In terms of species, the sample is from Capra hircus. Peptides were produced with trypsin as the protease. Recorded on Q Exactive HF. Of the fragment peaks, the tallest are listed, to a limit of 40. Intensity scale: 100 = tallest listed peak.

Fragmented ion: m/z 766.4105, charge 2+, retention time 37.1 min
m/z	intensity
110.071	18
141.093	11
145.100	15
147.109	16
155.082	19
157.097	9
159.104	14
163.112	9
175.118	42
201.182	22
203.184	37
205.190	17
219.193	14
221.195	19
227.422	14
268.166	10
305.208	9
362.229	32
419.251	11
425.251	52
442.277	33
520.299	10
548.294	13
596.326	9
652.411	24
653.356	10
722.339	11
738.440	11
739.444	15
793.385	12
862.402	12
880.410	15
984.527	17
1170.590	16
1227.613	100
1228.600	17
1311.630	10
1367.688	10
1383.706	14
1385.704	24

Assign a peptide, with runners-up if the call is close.
[+304.2054]-GGEC[+71.0371]ASPLPGLR 0.90

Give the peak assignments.
155.082 = internal PG, 175.118 = y1, 268.166 = internal LPG, 362.229 = b1, 419.251 = b2, 425.251 = y4-NH3, 442.277 = y4, 520.299 = a3, 548.294 = b3, 652.411 = y6, 722.339 = b4, 739.444 = y7, 793.385 = b5, 862.402 = b6-H2O, 880.410 = b6, 984.527 = y9, 1170.590 = y11

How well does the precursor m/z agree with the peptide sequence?
The error is -4.4 ppm relative to the theoretical m/z of 766.4138.

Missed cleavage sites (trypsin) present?
None.